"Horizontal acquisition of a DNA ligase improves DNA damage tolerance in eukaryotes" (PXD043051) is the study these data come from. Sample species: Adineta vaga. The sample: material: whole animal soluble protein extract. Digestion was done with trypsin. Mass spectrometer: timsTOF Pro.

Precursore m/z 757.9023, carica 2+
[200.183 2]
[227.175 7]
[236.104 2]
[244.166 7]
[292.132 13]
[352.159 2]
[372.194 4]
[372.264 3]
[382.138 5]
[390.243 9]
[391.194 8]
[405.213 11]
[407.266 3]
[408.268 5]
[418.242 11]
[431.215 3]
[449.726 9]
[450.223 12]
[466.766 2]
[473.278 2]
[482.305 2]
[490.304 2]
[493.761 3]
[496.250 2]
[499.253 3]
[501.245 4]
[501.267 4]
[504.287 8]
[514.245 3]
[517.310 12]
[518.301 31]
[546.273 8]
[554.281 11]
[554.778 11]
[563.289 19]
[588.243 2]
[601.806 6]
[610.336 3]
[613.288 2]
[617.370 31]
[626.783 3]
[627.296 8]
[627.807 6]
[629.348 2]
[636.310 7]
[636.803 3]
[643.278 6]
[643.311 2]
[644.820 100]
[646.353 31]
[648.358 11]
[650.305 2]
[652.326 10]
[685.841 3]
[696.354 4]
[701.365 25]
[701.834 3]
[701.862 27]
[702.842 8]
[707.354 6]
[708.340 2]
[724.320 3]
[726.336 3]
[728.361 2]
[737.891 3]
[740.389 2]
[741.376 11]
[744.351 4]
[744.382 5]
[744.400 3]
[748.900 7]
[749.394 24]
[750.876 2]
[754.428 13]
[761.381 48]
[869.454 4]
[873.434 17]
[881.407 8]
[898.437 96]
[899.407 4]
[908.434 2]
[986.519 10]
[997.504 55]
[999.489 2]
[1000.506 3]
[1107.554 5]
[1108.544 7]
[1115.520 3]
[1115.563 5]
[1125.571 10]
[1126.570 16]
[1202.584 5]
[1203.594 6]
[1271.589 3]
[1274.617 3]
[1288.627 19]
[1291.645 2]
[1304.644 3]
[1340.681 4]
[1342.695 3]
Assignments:
mz,ion
418.242,y3 +KDR
517.310,y4 +V
646.353,y5 +E
761.381,y6 +D
898.437,y7 +H
449.726,y7^2
997.504,y8 +V
499.253,y8^2
1125.571,y9 +Q
563.289,y9^2
1288.627,y10 +Y
644.820,y10^2
701.365,y11^2 +I
227.175,b2 +II
390.243,b3 +Y
518.301,b4 +Q
617.370,b5 +V
754.428,b6 +H
869.454,b7 +D
1340.681,b11
744.351,y6-NH3
372.194,y6-H2O^2
881.407,y7-NH3
1107.554,y9-H2O
1108.544,y9-NH3
554.281,y9-H2O^2
554.778,y9-NH3^2
1271.589,y10-NH3
636.310,y10-NH3^2
501.267,b4-NH3
490.304,a4
748.900,precursor-H2O^2
749.394,precursor-NH3^2
292.132,int. YQ
382.138,int. HDE
405.213,int. IYQ
504.287,int. IYQV
701.862,y11^2 isotope
Candidates:
1. IIYQVHDEVKDR (0.99)
Mods: none; Molecular formula: C67H107N19O21; Calculated mass: 1513.7889 Da; Neutral mass: 1513.790 Da; Stretches of unproven order: K10-D11